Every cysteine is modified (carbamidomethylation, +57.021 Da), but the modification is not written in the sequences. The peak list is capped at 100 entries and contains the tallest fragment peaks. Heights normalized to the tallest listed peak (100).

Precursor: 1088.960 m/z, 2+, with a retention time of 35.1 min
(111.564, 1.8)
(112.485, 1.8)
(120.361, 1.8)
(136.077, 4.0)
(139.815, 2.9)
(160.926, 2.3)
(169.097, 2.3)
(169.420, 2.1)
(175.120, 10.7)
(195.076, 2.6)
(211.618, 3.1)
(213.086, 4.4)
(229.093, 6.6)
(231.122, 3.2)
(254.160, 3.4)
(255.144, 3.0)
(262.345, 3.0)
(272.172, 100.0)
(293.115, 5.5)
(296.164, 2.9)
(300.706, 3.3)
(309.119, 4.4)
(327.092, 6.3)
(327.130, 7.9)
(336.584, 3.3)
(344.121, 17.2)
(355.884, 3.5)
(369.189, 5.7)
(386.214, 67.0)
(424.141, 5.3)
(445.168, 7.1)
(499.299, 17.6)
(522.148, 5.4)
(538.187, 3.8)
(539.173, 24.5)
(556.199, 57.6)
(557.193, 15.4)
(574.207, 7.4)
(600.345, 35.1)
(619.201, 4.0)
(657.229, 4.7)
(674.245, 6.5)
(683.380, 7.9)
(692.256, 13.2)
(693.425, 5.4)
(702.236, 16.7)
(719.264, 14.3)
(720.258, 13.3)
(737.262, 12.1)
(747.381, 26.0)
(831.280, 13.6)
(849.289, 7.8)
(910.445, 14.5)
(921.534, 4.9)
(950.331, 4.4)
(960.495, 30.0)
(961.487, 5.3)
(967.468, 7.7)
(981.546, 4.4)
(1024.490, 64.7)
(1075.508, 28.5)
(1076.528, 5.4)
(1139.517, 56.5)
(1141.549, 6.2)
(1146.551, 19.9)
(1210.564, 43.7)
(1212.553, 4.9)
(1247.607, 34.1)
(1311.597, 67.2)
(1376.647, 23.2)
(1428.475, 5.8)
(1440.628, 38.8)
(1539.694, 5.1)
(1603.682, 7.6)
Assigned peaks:
175.120 → y1 +R
272.172 → y2 +P
386.214 → y3 +N
499.299 → y4 +L
600.345 → y5 +T
747.381 → y6 +M(ox)
910.445 → y7 +Y
967.468 → y8 +G
1024.490 → y9 +G
1139.517 → y10 +D
1210.564 → y11 +A
1311.597 → y12 +T
1440.628 → y13 +E
1603.682 → y14 +Y
574.207 → b5
737.262 → b6 +Y
254.160 → y2-H2O
255.144 → y2-NH3
369.189 → y3-NH3
683.380 → y6-CH4SO
1075.508 → y10-CH4SO
1146.551 → y11-CH4SO
1247.607 → y12-CH4SO
1376.647 → y13-CH4SO
213.086 → b2-H2O
327.130 → b3-H2O
556.199 → b5-H2O
557.193 → b5-NH3
719.264 → b6-H2O
720.258 → b6-NH3
849.289 → b7-NH3
950.331 → b8-NH3
229.093 → internal NN
293.115 → internal YE
344.121 → internal NND
445.168 → internal TNND
136.077 → Y immonium
Top candidate: ETNNDYETADGGYM(ox)TLNPR
ID confidence: 99%
Next best: none
Observed mass: 2175.905 Da | Order taken from the database: E1-D5

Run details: Sample: Homo sapiens. Precursor fragmentation: HCD.